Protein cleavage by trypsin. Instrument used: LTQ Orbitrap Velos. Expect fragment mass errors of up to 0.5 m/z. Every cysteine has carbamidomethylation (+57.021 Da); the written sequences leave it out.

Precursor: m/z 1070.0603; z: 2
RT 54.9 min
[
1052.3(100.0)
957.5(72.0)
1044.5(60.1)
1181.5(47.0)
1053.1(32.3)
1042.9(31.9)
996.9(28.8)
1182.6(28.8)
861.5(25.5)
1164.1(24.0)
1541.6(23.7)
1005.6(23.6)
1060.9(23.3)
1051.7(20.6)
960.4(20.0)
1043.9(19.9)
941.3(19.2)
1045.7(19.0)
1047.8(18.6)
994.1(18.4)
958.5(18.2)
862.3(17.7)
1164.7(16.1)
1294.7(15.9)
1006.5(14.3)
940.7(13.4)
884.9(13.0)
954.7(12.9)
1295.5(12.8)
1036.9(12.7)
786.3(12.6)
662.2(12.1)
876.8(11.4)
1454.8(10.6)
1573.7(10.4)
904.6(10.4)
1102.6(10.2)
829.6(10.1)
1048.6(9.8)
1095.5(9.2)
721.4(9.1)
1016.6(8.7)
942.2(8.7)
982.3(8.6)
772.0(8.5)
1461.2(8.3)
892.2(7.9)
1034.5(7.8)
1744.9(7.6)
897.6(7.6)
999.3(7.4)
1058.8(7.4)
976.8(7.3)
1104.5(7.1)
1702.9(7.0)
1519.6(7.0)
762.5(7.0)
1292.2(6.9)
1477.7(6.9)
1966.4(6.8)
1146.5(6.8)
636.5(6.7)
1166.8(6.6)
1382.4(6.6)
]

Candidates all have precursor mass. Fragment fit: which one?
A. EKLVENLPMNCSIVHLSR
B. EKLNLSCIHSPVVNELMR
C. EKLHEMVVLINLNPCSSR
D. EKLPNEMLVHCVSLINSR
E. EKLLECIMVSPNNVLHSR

Chosen: B (EKLNLSCIHSPVVNELMR).

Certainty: 0.99
Ions assigned: 662.2 (y5) | 957.5 (y8) | 1044.5 (y9) | 1181.5 (y10) | 1294.7 (y11) | 1454.8 (y12) | 1541.6 (y13) | 884.9 (y15^2) | 1005.6 (y17^2) | 958.5 (b8) | 1095.5 (b9) | 1182.6 (b10) | 1477.7 (b13) | 762.5 (y13-H2O^2) | 1573.7 (b14-H2O) | 1702.9 (b15-H2O) | 941.3 (b8-NH3 or y16^2) | 1060.9 (parent-H2O^2) | 1045.7 (y9 isotope) | 1295.5 (y11 isotope)